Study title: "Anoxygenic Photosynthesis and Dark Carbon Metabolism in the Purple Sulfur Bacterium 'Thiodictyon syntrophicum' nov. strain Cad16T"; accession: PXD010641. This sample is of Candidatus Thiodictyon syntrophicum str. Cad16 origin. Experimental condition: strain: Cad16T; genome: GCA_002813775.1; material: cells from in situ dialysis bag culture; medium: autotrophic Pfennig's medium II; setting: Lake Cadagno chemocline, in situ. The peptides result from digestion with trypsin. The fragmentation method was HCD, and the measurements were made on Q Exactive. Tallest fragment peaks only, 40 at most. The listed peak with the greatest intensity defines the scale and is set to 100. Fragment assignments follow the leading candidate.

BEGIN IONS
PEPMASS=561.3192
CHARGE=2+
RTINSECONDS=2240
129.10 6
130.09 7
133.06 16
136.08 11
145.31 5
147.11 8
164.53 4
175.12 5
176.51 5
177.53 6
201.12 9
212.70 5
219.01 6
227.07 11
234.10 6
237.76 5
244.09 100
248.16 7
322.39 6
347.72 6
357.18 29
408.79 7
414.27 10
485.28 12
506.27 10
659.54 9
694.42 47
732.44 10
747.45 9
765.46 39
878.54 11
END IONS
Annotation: y1 at 147.11, y6 at 694.42, y6^2+ at 347.72, y7 at 765.46, y8 at 878.54, b2 at 244.09, b3 at 357.18, y1-H2O at 129.10, y1-NH3 at 130.09, y7-H2O at 747.45, b2-NH3 at 227.07
Interpretation: DQLAPSHLLK
P(correct): 0.90
PTMs: none
Elemental formula: C50H84N14O15
Monoisotopic mass: 1120.6241 Da
Precursor mass error: -0.2 ppm
Share of listed intensity explained: 64%
Cleavages seen: 4 of 9
Protein: 20S proteasome subunit A/B (THSYN_18295, A0A2K8UAW0)
Protein positions: 212-221
Organism: Candidatus Thiodictyon
Observed mass: 1120.624 Da
Order not shown by the fragments: D1-Q2, P5-L9